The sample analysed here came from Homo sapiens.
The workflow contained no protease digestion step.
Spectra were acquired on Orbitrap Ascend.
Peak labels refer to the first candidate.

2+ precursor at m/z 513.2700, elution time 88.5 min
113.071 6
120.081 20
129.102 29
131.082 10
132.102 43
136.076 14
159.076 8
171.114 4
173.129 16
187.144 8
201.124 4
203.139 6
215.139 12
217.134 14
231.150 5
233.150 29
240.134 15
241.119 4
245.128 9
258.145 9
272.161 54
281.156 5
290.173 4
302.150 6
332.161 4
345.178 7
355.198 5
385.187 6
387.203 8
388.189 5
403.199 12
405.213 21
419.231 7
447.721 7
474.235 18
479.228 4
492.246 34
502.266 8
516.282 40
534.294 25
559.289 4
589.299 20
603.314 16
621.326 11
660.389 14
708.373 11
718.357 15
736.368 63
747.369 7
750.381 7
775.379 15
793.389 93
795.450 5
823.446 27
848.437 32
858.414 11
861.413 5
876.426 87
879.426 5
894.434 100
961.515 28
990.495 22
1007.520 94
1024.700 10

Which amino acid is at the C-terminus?
L/I (leucine or isoleucine).

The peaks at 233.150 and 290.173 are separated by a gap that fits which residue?
They sit 57.023 apart, and that matches glycine (G) (residue mass 57.021).

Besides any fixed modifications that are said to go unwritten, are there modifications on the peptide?
Modifications to report: none.

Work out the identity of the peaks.
| m/z | ion |
|---|---|
| 132.10 | y1+ |
| 233.15 | y2+ |
| 290.17 | y3+ |
| 534.29 | y5+ |
| 621.33 | y6+ |
| 258.15 | b2+ |
| 405.21 | b3+ |
| 492.25 | b4+ |
| 589.30 | b5+ |
| 736.37 | b6+ |
| 793.39 | b7+ |
| 894.43 | b8+ |
| 447.72 | b8++ |
| 215.14 | y2-H2O+ |
| 272.16 | y3-H2O+ |
| 419.23 | y4-H2O+ |
| 516.28 | y5-H2O+ |
| 603.31 | y6-H2O+ |
| 750.38 | y7-H2O+ |
| 879.43 | y8-H2O+ |
| 240.13 | b2-H2O+ |
| 241.12 | b2-NH3+ |
| 387.20 | b3-H2O+ |
| 388.19 | b3-NH3+ |
| 474.24 | b4-H2O+ |
| 718.36 | b6-H2O+ |
| 775.38 | b7-H2O+ |
| 876.43 | b8-H2O+ |
| 708.37 | a6+ |
| 131.08 | int(GT-CO) |
| 159.08 | int(GT) |
| 217.13 | int(PF-CO) |
| 245.13 | int(PF) |
| 302.15 | int(PFG) |
| 332.16 | int(FSP) |
| 403.20 | int(PFGT) |
| 479.23 | int(FSPF) |
| 120.08 | F immonium |

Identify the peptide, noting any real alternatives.
KEFSPFGTI
ID confidence: 0.99